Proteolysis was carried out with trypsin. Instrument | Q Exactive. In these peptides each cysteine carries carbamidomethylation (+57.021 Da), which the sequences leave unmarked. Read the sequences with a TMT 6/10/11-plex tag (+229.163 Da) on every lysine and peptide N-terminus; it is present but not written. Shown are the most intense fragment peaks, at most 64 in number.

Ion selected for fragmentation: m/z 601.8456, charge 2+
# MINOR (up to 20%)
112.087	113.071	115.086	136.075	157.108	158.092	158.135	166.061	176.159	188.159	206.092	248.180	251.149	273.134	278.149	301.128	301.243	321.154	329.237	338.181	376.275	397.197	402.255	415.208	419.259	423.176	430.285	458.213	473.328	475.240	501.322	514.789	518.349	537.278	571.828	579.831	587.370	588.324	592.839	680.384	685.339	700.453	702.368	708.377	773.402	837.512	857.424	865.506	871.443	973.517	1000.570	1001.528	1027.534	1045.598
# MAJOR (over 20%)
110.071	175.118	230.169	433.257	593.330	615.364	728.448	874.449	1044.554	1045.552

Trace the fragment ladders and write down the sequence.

Converting the precursor at m/z 601.8456 (2+) to neutral mass gives 1201.677 Da.

y ladder as read from the C-terminus, with water plus a proton (19.018) as the base:
y1 175.118: +156.100 = R
y2 338.181: +163.063 = Y
y3 475.240: +137.059 = H
y4 588.324: +113.084 = L/I
y5 702.368: +114.044 = N
y6 773.402: +71.034 = A
y7 874.449: +101.047 = T
From the final y ion to the full peptide (MH+): 328.23 = V with the terminal +229.16

Stepping through the b ions from the N-terminus, beginning from a proton (1.007):
b1 329.237: +328.230 = V with the terminal +229.16
b2 430.285: +101.048 = T
b3 501.322: +71.037 = A
b4 615.364: +114.042 = N
b5 728.448: +113.084 = L/I
b6 865.506: +137.058 = H
From the last b ion to the whole peptide (MH+, less water): 319.17 = a gap, perhaps R + Y

Assigned peptide VTANIHYR, theoretical mass 1201.677 Da. Caveat: nothing in these steps tells L from I.

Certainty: 99%
Fragment annotation:
immonium H 110.071
immonium R-NH3 112.087
immonium Y 136.075
y1-H2O 157.108
y1-NH3 158.092
y1 175.118
whole tag 230.169
int IH 251.149
int HY-CO 273.134
int HY 301.128
a1 301.243
y2-NH3 321.154
b1 329.237
y2 338.181
b2 430.285
b6++ 433.257
y3-NH3 458.213
a3 473.328
y3 475.240
b3 501.322
b7++ 514.789
a4 587.370
y4 588.324
prec-H2O++ 592.839
prec-NH3++ 593.330
b4 615.364
y5-NH3 685.339
a5 700.453
y5 702.368
b5 728.448
y6 773.402
a6 837.512
y7-NH3 857.424
b6 865.506
y7 874.449